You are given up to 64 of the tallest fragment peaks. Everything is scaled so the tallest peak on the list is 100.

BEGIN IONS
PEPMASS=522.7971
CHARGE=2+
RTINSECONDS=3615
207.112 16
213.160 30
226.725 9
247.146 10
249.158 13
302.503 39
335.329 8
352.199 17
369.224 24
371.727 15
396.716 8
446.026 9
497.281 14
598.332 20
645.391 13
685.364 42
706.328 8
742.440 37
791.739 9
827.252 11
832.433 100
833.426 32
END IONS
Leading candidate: VLFSTQPPR
Probability: 99%
Other possibilities: none close
Modifications: none
Chemical formula: C48H77N13O13
Error: +3.1 ppm
Bonds covered: 5 of 8
What each peak is: 369.224 y3, 497.281 y4, 598.332 y5, 685.364 y6, 832.433 y7, 213.160 b2, 352.199 y3-NH3

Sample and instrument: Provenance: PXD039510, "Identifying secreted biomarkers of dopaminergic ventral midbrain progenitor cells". Sample species: Homo sapiens. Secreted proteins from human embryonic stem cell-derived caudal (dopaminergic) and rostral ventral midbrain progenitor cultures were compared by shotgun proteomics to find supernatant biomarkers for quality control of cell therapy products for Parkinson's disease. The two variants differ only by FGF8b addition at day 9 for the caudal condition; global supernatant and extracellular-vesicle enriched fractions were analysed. Sample details: method: label-free LC-MS/MS, Q Exactive HF-X. The digest was prepared with trypsin. Fragmentation = HCD.